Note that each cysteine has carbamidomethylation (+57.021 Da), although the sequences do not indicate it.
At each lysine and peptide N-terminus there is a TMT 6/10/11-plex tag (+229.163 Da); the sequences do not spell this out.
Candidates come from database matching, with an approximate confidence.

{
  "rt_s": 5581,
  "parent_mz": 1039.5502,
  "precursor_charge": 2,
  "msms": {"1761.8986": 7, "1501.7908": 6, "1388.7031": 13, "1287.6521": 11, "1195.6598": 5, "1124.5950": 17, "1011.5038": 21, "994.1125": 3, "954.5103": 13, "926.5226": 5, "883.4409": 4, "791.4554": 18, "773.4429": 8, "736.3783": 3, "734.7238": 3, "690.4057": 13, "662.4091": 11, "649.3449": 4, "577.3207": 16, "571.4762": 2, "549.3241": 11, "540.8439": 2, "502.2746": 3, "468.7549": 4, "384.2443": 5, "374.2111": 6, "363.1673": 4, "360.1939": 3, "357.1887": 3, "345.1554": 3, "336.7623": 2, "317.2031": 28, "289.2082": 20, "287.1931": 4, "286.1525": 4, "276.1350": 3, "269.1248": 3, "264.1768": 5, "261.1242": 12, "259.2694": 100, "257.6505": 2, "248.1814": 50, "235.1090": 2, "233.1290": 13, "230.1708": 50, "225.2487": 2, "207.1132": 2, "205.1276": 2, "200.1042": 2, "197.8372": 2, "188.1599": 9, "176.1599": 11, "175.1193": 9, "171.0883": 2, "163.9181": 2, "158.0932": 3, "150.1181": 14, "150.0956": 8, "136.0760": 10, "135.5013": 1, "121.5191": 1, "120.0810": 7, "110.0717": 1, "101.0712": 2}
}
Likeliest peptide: SPYLTYLGAFSFQAQR - 99%
Modified residues: only the fixed ones
Error: +1.1 ppm
Share of listed intensity explained: 60%
Precursor neutral mass: 2077.086 Da
Peptide ends: one end was not made by the enzyme
Stretches of unproven order: P2-Y3, G8-A9, A14-Q15
Fragment matches:
175.12 → y1
374.21 → y3
502.27 → y4
649.34 → y5
736.38 → y6
883.44 → y7
1011.50 → y9
1124.60 → y10
1287.65 → y11
1388.70 → y12
1501.79 → y13
1761.90 → y15
317.20 → b1
577.32 → b3
690.41 → b4
791.46 → b5
954.51 → b6
1195.66 → b9
158.09 → y1-NH3
286.15 → y2-NH3
357.19 → y3-NH3
773.44 → b5-H2O
289.21 → a1
549.32 → a3
662.41 → a4
926.52 → a6
200.10 → internal QA
207.11 → internal FS-CO
233.13 → internal PY-CO
235.11 → internal FS
261.12 → internal PY
276.14 → internal FQ
345.16 → internal SFQ-H2O
363.17 → internal SFQ
101.07 → immonium Q
120.08 → immonium F
136.08 → immonium Y
230.17 → tag ion

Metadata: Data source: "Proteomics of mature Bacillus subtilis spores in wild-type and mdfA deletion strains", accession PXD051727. Source species: Bacillus subtilis PY79. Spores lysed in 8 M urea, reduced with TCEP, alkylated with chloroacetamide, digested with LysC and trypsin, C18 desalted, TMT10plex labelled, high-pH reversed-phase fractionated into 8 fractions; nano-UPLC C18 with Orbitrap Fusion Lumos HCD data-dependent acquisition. Sample details: strain: PY79; material: mature spores; extract: high pH reversed-phase peptide fraction; fraction: 8. Proteins were subjected to digestion with trypsin.